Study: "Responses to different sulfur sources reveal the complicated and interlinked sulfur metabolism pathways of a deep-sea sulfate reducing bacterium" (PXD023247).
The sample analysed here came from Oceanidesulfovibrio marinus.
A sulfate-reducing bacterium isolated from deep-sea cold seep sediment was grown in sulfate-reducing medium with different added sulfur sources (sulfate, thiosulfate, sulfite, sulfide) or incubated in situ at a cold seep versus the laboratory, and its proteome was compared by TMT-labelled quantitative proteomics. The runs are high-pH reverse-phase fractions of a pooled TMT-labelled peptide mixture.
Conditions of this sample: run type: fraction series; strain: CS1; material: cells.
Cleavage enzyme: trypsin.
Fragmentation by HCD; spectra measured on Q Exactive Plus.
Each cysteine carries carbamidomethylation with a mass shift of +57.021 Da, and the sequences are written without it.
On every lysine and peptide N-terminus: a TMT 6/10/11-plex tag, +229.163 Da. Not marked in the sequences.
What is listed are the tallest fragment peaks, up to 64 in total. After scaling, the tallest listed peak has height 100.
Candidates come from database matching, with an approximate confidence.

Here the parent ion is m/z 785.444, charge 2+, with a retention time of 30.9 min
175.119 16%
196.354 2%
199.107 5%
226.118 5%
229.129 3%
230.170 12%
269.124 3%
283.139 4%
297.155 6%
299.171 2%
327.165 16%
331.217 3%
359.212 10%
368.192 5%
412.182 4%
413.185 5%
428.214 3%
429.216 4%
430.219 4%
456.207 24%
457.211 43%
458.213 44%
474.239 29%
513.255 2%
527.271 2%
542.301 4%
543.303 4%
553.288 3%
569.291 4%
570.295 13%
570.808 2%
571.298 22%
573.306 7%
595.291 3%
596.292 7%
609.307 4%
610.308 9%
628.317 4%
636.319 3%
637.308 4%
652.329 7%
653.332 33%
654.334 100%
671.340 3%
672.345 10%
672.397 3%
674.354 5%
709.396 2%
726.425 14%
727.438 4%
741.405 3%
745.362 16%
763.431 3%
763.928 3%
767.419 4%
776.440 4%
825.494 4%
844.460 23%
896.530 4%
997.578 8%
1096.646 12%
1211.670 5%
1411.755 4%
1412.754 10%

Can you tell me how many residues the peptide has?
Length: 13 residues.

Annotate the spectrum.
175.119 y1, 229.129 y2-NH3, 230.170 whole tag, 297.155 internal-PQA, 331.217 a1, 359.212 b1, 368.192 internal-PQAA, 474.239 b2, 573.306 b3, 674.354 b4, 709.396 y7-NH3, 726.425 y7, 776.440 p-H2O^2+, 825.494 y8, 844.460 b6, 896.530 y9, 997.578 y10, 1096.646 y11

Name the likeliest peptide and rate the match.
{"EDVTAVPQAALAR": "near certain, 99%"}